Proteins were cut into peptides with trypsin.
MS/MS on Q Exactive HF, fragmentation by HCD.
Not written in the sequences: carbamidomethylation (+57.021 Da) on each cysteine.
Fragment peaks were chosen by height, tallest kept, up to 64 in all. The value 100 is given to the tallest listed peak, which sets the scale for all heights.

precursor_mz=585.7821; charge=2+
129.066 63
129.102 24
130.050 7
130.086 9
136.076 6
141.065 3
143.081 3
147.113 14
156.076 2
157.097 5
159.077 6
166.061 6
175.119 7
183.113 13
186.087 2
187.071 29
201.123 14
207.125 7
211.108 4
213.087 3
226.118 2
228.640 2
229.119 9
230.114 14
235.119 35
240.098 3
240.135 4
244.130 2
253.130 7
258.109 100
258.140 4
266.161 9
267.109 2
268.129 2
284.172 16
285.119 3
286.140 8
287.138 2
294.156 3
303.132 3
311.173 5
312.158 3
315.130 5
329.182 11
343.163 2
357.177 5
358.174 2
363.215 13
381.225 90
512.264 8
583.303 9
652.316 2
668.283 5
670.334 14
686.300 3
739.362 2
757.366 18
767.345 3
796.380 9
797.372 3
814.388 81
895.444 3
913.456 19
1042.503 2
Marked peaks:
* 129.066 = b2
* 129.102 = y1-H2O
* 130.086 = y1-NH3
* 141.065 = internal SA-H2O
* 147.113 = y1
* 157.097 = internal VG
* 159.077 = internal SA
* 187.071 = internal GE
* 201.123 = internal EV-CO
* 207.125 = internal PH-CO
* 211.108 = internal EV-H2O
* 226.118 = internal VGS-H2O
* 229.119 = internal EV
* 230.114 = a3
* 235.119 = internal PH
* 240.098 = b3-H2O
* 244.130 = internal VGS
* 258.109 = b3
* 266.161 = y2-H2O
* 268.129 = internal GEV-H2O
* 284.172 = y2
* 286.140 = internal GEV
* 303.132 = internal GSSA
* 329.182 = a4
* 343.163 = internal GEVG
* 357.177 = b4
* 363.215 = y3-H2O
* 381.225 = y3
* 512.264 = y4
* 583.303 = y5
* 670.334 = y6
* 739.362 = y7-H2O
* 757.366 = y7
* 796.380 = y8-H2O
* 814.388 = y8
* 895.444 = y9-H2O
* 913.456 = y9
* 1042.503 = y10
Top hit: AGEVGSSAMPHK (0.99)
Mods: none
Mass error: -0.2 ppm
Intensity explained: 86%
Cleavages seen: 10 of 11
Measured neutral mass: 1169.550 Da
Stretches of unproven order: A1-G2